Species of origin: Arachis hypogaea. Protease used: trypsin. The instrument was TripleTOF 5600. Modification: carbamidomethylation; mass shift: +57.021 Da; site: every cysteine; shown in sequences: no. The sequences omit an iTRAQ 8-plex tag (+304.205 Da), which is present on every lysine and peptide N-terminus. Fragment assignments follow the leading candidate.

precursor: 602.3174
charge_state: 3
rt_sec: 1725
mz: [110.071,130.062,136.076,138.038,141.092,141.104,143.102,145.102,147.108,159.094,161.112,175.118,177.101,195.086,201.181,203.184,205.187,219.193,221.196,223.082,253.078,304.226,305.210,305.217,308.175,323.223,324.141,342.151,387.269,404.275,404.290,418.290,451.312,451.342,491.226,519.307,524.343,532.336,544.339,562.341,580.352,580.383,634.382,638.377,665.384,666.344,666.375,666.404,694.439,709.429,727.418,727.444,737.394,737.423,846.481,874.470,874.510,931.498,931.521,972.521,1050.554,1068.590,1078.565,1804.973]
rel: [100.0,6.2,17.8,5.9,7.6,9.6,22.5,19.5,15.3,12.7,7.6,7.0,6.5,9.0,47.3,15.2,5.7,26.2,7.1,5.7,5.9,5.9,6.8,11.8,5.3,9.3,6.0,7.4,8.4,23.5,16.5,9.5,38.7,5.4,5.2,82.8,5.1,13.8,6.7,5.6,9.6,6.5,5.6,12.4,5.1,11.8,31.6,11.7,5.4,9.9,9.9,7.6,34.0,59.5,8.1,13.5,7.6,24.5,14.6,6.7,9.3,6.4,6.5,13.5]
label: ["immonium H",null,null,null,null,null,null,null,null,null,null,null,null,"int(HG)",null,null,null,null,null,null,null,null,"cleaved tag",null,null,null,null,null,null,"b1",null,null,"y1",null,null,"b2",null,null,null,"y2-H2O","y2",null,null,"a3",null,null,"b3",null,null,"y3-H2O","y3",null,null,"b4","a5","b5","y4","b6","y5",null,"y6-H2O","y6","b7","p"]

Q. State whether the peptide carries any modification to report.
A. Nope.

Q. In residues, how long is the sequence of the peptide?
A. Residues: 10.

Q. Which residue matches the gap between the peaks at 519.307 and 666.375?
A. Measured gap 147.068 versus residue mass 147.068: a match to phenylalanine (F).

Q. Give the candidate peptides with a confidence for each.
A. VDFAHGFFEK
Assignment confidence: secure, 99%

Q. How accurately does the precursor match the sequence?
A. Computed m/z 602.3329, giving -25.8 ppm error.

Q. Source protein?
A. 60s ribosomal protein L1 (Ahy_A09g041646, A0A0A6ZDS7), residues 195 to 204; it is shared, with other genes numbering 1.

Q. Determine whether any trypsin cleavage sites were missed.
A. None.

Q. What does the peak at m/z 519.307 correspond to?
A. m/z 519.307 = b2; the first 2 residues (VD), charge 1+.